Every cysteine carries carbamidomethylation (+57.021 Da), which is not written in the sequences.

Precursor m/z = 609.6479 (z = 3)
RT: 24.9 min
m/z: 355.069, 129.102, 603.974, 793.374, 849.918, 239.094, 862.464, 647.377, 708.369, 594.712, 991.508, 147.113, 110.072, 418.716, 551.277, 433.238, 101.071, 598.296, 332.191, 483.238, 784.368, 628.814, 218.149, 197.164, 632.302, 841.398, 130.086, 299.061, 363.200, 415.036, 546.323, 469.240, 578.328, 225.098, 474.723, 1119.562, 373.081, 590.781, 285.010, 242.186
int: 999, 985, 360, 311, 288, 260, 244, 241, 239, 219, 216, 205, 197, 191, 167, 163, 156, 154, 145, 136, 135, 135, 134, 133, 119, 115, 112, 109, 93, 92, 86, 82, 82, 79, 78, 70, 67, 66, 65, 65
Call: KLEEAHQESQTLTNAK
P(correct): 0.99
PTMs: none | Monoisotopic mass: 1825.9170 Da | Precursor mass error: +2.7 ppm | Matched intensity: 69% | Cleavages seen: 12 of 15 | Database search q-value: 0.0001 | Protein match: t-SNARE coiled-coil homology domain-containing protein (AXG93_1160s1150, A0A176VLB9) | Protein's organism: Marchantia polymorpha
Peak annotations:
101.07	Q immonium
110.07	H immonium
129.10	y1-18
130.09	y1-17
147.11	y1
218.15	y2
242.19	b2
332.19	y3
418.72	b7^2
433.24	y4
474.72	b8-17^2
483.24	b8^2
546.32	y5
551.28	y10-18^2
590.78	b10^2
603.97	p-17^3
628.81	y11^2
632.30	b11-18^2
647.38	y6
708.37	b6
784.37	y14-18^2
793.37	y14^2
841.40	y15-17^2
849.92	y15^2
862.46	y8
991.51	y9
1119.56	y10

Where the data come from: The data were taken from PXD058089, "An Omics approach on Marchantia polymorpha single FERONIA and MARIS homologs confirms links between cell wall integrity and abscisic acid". This sample is of Marchantia polymorpha origin. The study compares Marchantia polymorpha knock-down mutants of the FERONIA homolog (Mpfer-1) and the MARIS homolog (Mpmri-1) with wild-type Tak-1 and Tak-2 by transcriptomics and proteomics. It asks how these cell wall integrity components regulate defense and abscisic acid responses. Recorded for this sample: run type: fraction series; material: thallus with rhizoids; pooled conditions: Tak-1, Tak-2, Mpfer-1, Mpmri-1; extract: strong cation exchange fractionation; fraction: SCX fraction 7. The enzyme used for digestion was trypsin. MS/MS on Q Exactive Plus, fragmentation by HCD.